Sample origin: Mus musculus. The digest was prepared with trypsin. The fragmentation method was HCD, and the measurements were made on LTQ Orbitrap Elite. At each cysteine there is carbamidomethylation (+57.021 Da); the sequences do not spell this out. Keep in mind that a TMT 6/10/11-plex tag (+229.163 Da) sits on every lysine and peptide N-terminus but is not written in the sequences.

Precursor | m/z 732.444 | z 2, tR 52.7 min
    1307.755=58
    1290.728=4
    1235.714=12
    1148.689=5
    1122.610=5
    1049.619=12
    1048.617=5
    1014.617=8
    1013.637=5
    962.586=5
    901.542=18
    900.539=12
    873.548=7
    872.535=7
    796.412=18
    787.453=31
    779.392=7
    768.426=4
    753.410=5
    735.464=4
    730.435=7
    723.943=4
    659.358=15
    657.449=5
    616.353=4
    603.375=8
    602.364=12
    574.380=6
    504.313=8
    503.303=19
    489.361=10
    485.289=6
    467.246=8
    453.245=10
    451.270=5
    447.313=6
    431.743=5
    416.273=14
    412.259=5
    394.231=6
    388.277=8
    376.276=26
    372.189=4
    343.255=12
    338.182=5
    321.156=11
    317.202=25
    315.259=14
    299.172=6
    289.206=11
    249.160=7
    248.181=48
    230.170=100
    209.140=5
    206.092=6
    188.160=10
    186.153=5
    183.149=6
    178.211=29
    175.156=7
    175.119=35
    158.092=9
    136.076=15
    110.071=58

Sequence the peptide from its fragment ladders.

A precursor at m/z 732.444 with charge 2+ means a neutral mass of 1462.873 Da.

Here is the y series, read from the C-terminus and starting from water plus a proton (19.018):
y1 175.119: +156.101 = R
y2 338.182: +163.063 = Y
y3 451.270: +113.088 = L/I
y 1048.617: +597.347 = residues not identified by this step
Gap from the last y ion to MH+: 415.26 = a gap that could be S + V, after taking off the terminal +229.16

b ladder from the N-terminus, baseline proton = 1.007:
b1 317.202: +316.195 = S with the terminal +229.16
b2 416.273: +99.071 = V
b3 503.303: +87.030 = S
b4 602.364: +99.061 = V
b5 730.435: +128.071 = Q
b6 787.453: +57.018 = G
b7 900.539: +113.086 = L/I
b8 1013.637: +113.098 = L/I
The gap from the last b ion to the whole peptide (MH+, less water) is 432.23, which corresponds to residues not identified by this step

The match is SVSVQGIIIYR (calculated mass 1462.871 Da). Note that the steps do not separate L from I.

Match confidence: 0.99
Interpreted peaks:
m/z 136.076: imm Y
m/z 158.092: y1-NH3
m/z 175.119: y1
m/z 230.170: tag ion
m/z 289.206: a1
m/z 299.172: internal-QGI
m/z 317.202: b1
m/z 321.156: y2-NH3
m/z 338.182: y2
m/z 372.189: internal-SVQG
m/z 388.277: a2
m/z 412.259: internal-QGII
m/z 416.273: b2
m/z 451.270: y3
m/z 485.289: b3-H2O
m/z 503.303: b3
m/z 574.380: a4
m/z 602.364: b4
m/z 723.943: precursor-NH3^2
m/z 730.435: b5
m/z 787.453: b6
m/z 900.539: b7
m/z 1013.637: b8
m/z 1048.617: y9